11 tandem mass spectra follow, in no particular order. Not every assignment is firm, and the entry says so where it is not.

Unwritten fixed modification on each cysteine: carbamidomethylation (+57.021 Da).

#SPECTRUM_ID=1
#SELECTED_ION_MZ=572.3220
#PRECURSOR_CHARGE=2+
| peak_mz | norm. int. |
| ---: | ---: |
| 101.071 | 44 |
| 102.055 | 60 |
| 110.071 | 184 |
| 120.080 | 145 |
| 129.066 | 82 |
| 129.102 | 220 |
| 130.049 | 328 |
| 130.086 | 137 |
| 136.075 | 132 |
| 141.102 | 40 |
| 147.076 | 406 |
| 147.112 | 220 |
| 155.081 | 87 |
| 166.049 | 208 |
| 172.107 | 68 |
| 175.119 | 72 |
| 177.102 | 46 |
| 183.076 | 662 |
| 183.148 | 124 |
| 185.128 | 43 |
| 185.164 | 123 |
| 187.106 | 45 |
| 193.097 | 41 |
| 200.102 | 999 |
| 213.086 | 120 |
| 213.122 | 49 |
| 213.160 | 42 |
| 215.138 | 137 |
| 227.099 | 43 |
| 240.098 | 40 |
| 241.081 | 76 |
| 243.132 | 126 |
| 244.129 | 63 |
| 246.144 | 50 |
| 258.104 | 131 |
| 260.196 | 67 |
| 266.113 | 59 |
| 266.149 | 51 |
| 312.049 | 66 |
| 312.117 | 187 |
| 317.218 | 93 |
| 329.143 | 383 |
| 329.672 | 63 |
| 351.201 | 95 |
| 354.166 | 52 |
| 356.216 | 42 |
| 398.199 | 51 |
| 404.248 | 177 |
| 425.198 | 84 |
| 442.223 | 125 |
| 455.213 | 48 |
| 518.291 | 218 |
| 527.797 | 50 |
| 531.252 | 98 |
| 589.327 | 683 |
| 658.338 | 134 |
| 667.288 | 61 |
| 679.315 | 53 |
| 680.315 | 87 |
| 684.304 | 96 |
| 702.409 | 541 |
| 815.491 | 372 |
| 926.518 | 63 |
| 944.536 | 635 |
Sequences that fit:
1) AQELIANSGLK (99%)
Mods: none; Backbone bonds with an ion: 9 of 10; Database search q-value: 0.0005; Protein: Succinate--CoA ligase [ADP-forming] subunit beta, mitochondrial (DASC09_016000, A0AAV5QIG4); Observed mass: 1142.629 Da; Residues whose order the peaks leave open: A1-Q2
What each peak is:
- y1, 147.112
- y2, 260.196
- y3, 317.218
- y4, 404.248
- y5, 518.291
- y6, 589.327
- y7, 702.409
- y8, 815.491
- y9, 944.536
- b2, 200.102
- b3, 329.143
- b4, 442.223
- y1-H2O, 129.102
- y1-NH3, 130.086
- y9-H2O, 926.518
- y10-H2O++, 527.797
- b2-NH3, 183.076
- b3-NH3, 312.117
- b4-NH3, 425.198
- a2, 172.107
- IA internal, 185.128
- EL-CO internal, 215.138
- EL internal, 243.132
- ELI internal, 356.216
- Imm-Q, 101.071
- Imm-E, 102.055

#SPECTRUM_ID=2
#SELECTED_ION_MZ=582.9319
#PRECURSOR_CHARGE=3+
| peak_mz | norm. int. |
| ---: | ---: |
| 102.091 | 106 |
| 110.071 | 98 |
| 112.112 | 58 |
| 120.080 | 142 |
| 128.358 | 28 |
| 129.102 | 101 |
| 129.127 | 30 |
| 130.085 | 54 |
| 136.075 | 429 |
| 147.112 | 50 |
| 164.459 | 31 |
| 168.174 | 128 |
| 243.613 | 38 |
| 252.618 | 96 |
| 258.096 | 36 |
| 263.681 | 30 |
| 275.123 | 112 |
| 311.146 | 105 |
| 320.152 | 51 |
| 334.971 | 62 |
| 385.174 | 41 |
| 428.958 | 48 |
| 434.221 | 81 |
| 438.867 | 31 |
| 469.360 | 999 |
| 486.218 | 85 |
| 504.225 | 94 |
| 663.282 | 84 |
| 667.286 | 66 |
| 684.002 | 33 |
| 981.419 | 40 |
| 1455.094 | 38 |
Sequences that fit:
1) HHQTYVNGFNDASEK (99%)
Mods: none; Backbone bonds with an ion: 7 of 14; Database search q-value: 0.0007; Protein: Superoxide dismutase (DASC09_019920, A0AAV5QJ74); Observed mass: 1745.774 Da; Residues whose order the peaks leave open: Q3-T4, N7-F9, N10-D11, A12-E14
What each peak is:
- y1, 147.112
- y4, 434.221
- y6, 663.282
- y9, 981.419
- b2, 275.123
- b4, 504.225
- b4++, 252.618
- b5, 667.286
- y1-H2O, 129.102
- y1-NH3, 130.085
- b3-H2O, 385.174
- b4-H2O, 486.218
- b4-H2O++, 243.613
- Imm-H, 110.071
- Imm-F, 120.080
- Imm-Y, 136.075

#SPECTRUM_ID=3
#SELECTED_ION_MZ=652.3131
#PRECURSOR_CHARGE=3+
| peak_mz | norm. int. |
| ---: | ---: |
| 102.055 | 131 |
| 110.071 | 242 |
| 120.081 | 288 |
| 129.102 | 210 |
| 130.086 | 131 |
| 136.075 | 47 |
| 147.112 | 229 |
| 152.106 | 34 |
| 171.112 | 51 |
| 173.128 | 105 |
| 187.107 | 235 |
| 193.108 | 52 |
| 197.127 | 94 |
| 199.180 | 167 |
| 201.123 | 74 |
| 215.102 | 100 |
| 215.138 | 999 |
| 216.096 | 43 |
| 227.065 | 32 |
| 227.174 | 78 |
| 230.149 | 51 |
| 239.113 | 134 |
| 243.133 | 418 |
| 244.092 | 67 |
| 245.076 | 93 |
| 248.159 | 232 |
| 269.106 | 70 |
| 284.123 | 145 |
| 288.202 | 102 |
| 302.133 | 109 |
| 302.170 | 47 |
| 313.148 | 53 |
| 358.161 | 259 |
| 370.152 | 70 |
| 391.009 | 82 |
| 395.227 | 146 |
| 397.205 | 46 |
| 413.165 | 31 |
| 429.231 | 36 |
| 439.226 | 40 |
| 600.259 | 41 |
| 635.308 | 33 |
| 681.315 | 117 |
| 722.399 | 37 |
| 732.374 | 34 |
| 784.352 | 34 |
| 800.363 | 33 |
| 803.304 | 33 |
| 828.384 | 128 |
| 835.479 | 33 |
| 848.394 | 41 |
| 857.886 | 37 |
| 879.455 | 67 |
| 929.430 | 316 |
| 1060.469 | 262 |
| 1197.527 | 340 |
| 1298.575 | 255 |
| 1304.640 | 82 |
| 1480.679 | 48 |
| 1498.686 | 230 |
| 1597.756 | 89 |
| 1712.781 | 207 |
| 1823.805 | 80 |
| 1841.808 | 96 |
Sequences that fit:
1) LEDVSITHMTFGNDFTK (99%)
Mods: none; Backbone bonds with an ion: 13 of 16; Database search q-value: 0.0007; Protein: Prohibitin (DASC09_041510, A0AAV5QQI2); Observed mass: 1953.917 Da; Residues whose order the peaks leave open: S5-I6, G12-D14
What each peak is:
- y1, 147.112
- y2, 248.159
- y3, 395.227
- y6, 681.315
- y7, 828.384
- y8, 929.430
- y9, 1060.469
- y10, 1197.527
- y11, 1298.575
- y13, 1498.686
- y14, 1597.756
- y15, 1712.781
- y16, 1841.808
- b2, 243.133
- b3, 358.161
- y1-H2O, 129.102
- y1-NH3, 130.086
- y2-H2O, 230.149
- y13-H2O, 1480.679
- y16-H2O, 1823.805
- b8-H2O++, 439.226
- a2, 215.138
- SI-CO internal, 173.128
- VS internal, 187.107
- SI internal, 201.123
- DV internal, 215.102
- ED-H2O internal, 227.065
- TH internal, 239.113
- ED internal, 245.076
- HM internal, 269.106
- DVS-H2O internal, 284.123
- DVS internal, 302.133
- SIT internal, 302.170
- THM internal, 370.152
- Imm-E, 102.055
- Imm-H, 110.071
- Imm-F, 120.081

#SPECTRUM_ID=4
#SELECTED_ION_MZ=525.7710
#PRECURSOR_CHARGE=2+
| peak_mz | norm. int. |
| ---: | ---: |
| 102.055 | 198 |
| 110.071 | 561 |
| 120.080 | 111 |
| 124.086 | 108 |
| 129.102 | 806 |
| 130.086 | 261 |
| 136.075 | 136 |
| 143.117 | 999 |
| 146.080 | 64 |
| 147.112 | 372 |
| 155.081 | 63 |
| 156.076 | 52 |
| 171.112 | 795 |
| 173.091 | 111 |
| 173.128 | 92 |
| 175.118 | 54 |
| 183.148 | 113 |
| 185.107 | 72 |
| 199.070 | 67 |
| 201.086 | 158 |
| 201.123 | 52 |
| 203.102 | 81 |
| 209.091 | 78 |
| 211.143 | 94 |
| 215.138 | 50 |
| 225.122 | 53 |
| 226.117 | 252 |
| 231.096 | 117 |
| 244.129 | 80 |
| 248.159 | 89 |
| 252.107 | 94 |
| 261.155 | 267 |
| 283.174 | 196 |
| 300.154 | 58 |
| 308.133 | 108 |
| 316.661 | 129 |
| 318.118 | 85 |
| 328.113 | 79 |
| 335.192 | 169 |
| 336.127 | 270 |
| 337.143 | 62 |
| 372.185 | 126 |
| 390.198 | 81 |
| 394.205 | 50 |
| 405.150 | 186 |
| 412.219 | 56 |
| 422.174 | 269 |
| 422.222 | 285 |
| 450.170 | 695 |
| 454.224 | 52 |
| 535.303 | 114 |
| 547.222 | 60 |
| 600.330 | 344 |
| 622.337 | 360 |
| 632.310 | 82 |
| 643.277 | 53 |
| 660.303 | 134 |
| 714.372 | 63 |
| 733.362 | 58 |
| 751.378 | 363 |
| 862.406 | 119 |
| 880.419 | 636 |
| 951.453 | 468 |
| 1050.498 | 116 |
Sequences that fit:
1) VAEESLSSTK (99%)
Mods: none; Backbone bonds with an ion: 9 of 9; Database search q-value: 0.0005; Protein: ATP-binding cassette permease (DASC09_030310, A0AAV5QM49); Observed mass: 1049.527 Da; Residues whose order the peaks leave open: none
What each peak is:
- y1, 147.112
- y2, 248.159
- y3, 335.192
- y4, 422.222
- y5, 535.303
- y6, 622.337
- y7, 751.378
- y8, 880.419
- y9, 951.453
- b2, 171.112
- b3, 300.154
- y1-H2O, 129.102
- y1-NH3, 130.086
- y7-H2O, 733.362
- y8-H2O, 862.406
- a2, 143.117
- AE-CO internal, 173.091
- SL-CO internal, 173.128
- AE internal, 201.086
- SL internal, 201.123
- Imm-E, 102.055

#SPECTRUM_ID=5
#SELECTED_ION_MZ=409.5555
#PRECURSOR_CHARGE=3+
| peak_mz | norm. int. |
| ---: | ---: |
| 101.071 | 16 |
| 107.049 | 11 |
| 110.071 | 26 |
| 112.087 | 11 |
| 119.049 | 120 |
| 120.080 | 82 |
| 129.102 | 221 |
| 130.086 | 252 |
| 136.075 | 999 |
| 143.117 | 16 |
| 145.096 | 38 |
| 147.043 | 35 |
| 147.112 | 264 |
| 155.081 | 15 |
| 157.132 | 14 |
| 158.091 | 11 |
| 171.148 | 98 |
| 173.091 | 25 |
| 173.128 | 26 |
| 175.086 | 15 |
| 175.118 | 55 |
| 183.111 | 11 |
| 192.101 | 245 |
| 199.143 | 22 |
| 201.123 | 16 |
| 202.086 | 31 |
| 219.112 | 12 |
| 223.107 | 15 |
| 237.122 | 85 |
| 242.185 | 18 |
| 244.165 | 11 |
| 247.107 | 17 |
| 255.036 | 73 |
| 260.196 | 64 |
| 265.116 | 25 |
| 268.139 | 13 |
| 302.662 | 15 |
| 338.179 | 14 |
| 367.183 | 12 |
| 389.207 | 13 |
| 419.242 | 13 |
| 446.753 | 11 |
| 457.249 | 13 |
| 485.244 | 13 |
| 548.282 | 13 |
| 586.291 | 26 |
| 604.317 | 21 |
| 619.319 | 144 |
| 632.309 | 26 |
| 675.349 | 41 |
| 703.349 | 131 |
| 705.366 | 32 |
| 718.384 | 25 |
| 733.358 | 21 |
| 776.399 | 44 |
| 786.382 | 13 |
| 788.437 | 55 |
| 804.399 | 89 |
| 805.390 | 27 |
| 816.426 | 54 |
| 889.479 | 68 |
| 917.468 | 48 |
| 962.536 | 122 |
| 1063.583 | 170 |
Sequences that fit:
1) YTAQREFALK (90%)
Mods: none; Backbone bonds with an ion: 4 of 9; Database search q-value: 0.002; Observed mass: 1225.645 Da; Residues whose order the peaks leave open: A3-A8
What each peak is:
- y1, 147.112
- y2, 260.196
- y8, 962.536
- y9, 1063.583
- b2, 265.116
- y1-H2O, 129.102
- y1-NH3, 130.086
- y2-H2O, 242.185
- b2-H2O, 247.107
- a2, 237.122
- TA-CO internal, 145.096
- TA-H2O internal, 155.081
- TA internal, 173.091
- FA internal, 219.112
- TAQR internal, 457.249
- AQRE internal, 485.244
- Imm-Q, 101.071
- Imm-R-NH3, 112.087
- Imm-F, 120.080
- Imm-Y, 136.075

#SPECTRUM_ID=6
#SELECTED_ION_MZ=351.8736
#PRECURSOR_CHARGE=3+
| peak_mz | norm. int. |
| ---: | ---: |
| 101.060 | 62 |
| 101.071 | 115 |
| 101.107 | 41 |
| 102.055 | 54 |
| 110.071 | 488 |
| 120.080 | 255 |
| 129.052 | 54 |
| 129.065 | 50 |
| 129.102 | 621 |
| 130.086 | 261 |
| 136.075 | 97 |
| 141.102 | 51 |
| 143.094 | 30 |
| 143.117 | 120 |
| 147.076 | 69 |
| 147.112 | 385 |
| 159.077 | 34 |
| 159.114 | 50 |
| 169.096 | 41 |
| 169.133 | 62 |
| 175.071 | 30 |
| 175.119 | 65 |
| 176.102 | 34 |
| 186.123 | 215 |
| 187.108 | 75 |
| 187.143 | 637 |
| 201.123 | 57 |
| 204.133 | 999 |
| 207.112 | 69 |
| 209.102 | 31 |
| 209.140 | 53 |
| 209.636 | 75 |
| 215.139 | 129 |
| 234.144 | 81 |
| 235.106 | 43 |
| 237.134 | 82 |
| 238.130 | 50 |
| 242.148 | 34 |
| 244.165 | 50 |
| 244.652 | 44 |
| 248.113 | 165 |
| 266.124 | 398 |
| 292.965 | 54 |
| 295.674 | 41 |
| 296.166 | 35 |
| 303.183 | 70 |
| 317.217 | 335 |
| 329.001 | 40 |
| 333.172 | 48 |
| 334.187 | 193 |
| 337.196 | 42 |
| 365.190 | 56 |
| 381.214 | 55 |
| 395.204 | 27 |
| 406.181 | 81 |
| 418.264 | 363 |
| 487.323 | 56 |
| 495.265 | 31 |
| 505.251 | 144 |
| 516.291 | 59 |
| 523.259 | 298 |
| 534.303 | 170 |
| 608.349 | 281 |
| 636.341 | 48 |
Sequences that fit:
1) GAHVTGITLGK (99%)
Mods: none; Backbone bonds with an ion: 8 of 10; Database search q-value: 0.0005; Protein: sphingolipid C(9)-methyltransferase (DASC09_027870, A0AAV5QLG9); Observed mass: 1052.599 Da; Residues whose order the peaks leave open: G1-A2, T5-G6
What each peak is:
- y1, 147.112
- y2, 204.133
- y3, 317.217
- y3++, 159.114
- y4, 418.264
- y4++, 209.636
- b2, 129.065
- b3, 266.124
- b4, 365.190
- b6, 523.259
- b7, 636.341
- y1-H2O, 129.102
- y1-NH3, 130.086
- y2-H2O, 186.123
- y2-NH3, 187.108
- y4-NH3++, 201.123
- b3-H2O, 248.113
- b6-H2O, 505.251
- a2, 101.071
- a3, 238.130
- a4, 337.196
- a6, 495.265
- a7, 608.349
- TG internal, 159.077
- IT-CO internal, 187.143
- AH internal, 209.102
- HV-CO internal, 209.140
- IT internal, 215.139
- HV internal, 237.134
- HVTG internal, 395.204
- Imm-K, 101.107
- Imm-H, 110.071

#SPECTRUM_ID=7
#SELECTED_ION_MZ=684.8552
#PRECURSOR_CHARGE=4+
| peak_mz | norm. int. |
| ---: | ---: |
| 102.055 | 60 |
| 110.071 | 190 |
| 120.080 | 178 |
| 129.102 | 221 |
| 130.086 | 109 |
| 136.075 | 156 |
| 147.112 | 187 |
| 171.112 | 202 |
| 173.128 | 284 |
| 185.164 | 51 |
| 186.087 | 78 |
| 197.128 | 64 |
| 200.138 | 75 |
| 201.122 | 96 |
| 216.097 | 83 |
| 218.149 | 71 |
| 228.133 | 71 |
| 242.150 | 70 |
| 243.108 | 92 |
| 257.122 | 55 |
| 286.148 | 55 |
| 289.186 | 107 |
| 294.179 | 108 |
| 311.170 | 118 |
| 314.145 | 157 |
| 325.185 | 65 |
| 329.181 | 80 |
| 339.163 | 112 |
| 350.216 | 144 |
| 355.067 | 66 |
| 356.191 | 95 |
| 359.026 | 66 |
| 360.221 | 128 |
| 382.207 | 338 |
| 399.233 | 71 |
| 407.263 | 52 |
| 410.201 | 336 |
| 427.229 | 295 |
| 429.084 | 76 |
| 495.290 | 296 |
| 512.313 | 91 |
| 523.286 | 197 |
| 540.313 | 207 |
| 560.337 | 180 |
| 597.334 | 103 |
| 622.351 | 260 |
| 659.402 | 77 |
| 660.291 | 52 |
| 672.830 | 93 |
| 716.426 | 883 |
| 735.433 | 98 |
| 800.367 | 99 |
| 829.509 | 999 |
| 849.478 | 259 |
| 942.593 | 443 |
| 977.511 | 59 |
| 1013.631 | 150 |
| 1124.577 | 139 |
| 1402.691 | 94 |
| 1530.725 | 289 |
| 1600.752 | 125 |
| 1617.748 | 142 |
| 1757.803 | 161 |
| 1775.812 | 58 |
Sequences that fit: unidentified
Observed mass: 2735.392 Da

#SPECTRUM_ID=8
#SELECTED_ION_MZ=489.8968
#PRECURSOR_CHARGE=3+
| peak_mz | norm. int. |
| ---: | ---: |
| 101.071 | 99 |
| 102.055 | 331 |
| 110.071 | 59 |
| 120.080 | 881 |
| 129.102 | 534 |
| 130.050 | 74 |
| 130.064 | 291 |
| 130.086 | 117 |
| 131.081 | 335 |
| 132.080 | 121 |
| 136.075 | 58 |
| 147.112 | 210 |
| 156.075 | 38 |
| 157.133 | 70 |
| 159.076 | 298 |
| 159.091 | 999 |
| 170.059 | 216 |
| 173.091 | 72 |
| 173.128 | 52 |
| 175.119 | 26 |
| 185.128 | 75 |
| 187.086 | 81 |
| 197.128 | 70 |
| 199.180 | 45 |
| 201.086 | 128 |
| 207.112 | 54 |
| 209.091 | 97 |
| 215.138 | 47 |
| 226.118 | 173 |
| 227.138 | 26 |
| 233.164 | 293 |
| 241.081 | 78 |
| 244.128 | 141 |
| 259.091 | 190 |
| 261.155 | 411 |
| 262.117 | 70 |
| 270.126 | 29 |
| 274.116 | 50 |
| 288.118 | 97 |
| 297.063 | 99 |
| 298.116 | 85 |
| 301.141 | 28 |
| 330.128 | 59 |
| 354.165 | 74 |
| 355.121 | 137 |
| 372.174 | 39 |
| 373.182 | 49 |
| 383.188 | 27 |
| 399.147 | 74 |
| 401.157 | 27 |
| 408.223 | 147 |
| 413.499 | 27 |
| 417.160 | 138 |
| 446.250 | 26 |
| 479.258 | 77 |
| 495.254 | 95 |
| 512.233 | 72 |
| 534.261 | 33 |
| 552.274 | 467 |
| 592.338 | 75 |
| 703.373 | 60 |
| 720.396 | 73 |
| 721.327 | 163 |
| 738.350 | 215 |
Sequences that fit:
1) EEMVEFQGSGLNK (30%)
Observed mass: 1466.669 Da
What each peak is:
- y1, 147.112
- y2, 261.155
- y2++, 131.081
- y7, 703.373
- b2, 259.091
- y1-H2O, 129.102
- y1-NH3, 130.086
- y2-NH3, 244.128
- b2-H2O, 241.081
- a1, 102.055
- Imm-Q, 101.071
- Imm-F, 120.080

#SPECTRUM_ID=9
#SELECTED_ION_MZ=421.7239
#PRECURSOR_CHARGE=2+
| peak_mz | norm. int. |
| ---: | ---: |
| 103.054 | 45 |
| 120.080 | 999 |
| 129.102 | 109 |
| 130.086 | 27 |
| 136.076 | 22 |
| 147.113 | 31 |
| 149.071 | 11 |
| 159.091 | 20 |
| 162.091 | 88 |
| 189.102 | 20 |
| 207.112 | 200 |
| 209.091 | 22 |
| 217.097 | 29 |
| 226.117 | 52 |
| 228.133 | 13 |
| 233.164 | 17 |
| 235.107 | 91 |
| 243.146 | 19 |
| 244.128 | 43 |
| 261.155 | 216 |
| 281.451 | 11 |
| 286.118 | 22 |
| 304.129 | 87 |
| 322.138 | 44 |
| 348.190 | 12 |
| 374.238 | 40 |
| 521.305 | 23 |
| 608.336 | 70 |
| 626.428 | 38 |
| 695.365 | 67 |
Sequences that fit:
1) FSSLFNK (80%)
Observed mass: 841.433 Da
What each peak is:
- y1, 147.113
- y2, 261.155
- y4, 521.305
- y5, 608.336
- y6, 695.365
- y6++, 348.190
- b2, 235.107
- b3, 322.138
- y1-H2O, 129.102
- y1-NH3, 130.086
- y2-H2O, 243.146
- y2-NH3, 244.128
- b2-H2O, 217.097
- b3-H2O, 304.129
- a2, 207.112
- Imm-F, 120.080

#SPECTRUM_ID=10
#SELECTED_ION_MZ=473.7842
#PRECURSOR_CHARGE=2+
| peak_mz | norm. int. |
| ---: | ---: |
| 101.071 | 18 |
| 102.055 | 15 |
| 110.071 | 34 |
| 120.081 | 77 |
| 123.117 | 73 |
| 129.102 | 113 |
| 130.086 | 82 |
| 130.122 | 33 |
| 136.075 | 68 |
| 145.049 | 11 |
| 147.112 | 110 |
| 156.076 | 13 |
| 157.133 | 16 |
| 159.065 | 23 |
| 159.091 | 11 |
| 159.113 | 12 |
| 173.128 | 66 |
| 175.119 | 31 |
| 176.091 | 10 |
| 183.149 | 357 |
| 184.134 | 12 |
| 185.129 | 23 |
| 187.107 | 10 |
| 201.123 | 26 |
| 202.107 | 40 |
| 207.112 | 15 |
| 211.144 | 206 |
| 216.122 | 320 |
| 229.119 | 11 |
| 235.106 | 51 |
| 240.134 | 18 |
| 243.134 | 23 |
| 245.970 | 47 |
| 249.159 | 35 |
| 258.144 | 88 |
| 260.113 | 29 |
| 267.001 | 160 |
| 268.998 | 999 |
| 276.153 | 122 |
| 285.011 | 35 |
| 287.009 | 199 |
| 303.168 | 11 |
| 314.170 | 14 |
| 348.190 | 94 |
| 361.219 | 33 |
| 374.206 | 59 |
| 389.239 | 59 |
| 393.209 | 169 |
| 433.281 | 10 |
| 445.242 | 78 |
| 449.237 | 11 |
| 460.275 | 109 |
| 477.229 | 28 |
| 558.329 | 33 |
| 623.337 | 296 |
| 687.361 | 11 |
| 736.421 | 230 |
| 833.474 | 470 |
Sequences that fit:
1) LPLYALEK (99%)
Mods: none; Backbone bonds with an ion: 7 of 7; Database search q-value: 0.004; Protein: 3-hydroxy-3-methylglutaryl coenzyme A reductase (DASC09_036340, A0AAV5QNJ2); Observed mass: 945.554 Da; Residues whose order the peaks leave open: none
What each peak is:
- y1, 147.112
- y2, 276.153
- y3, 389.239
- y4, 460.275
- y5, 623.337
- y6, 736.421
- y7, 833.474
- b2, 211.144
- b5, 558.329
- y1-H2O, 129.102
- y1-NH3, 130.086
- y2-H2O, 258.144
- y5-H2O++, 303.168
- a2, 183.149
- AL-CO internal, 157.133
- AL internal, 185.129
- YA-CO internal, 207.112
- YA internal, 235.106
- LE internal, 243.134
- ALE internal, 314.170
- LYA internal, 348.190
- PLY internal, 374.206
- PLYA internal, 445.242
- YALE internal, 477.229
- Imm-E, 102.055
- Imm-Y, 136.075

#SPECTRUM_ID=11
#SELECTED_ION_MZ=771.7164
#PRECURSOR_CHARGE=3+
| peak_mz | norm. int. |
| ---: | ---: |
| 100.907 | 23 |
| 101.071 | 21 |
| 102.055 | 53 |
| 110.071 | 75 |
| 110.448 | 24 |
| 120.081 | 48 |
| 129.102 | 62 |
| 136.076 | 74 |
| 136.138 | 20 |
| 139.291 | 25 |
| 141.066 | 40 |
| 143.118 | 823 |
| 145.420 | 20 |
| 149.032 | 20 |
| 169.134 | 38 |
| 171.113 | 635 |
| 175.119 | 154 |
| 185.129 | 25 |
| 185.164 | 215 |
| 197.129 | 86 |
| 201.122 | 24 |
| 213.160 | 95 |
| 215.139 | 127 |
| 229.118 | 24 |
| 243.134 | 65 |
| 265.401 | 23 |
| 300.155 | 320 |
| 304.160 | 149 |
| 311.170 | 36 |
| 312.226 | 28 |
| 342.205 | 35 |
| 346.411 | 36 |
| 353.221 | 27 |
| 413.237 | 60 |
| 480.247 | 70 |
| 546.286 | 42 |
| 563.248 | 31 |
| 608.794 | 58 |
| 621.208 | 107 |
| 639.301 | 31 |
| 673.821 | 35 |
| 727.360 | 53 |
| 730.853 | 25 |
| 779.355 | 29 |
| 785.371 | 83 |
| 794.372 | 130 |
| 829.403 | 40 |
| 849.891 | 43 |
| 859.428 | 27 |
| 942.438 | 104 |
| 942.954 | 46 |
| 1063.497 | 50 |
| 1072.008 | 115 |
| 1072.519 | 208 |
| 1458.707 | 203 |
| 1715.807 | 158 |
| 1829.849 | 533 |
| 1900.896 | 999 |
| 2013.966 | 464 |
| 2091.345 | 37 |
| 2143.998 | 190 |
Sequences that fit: no confident match
Observed mass: 2312.127 Da

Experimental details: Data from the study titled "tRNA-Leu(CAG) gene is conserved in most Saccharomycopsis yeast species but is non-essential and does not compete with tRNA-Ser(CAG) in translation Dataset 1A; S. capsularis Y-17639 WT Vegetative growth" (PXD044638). This one is from Saccharomycopsis capsularis. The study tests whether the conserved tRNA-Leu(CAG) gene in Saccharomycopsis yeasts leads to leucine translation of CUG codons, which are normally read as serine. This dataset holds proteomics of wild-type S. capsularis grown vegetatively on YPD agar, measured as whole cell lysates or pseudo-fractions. Cells scraped from plates, lysed and digested with LysC/trypsin using Preomics iST kit, with or without iST column fractionation; C18 nanoLC (60 or 180 min gradient) on Q Exactive, data-dependent top-12 HCD. The digest was prepared with trypsin. Instrument of acquisition: Q Exactive. Where isotope peaks gave a fragment's charge, it was converted to its singly charged m/z.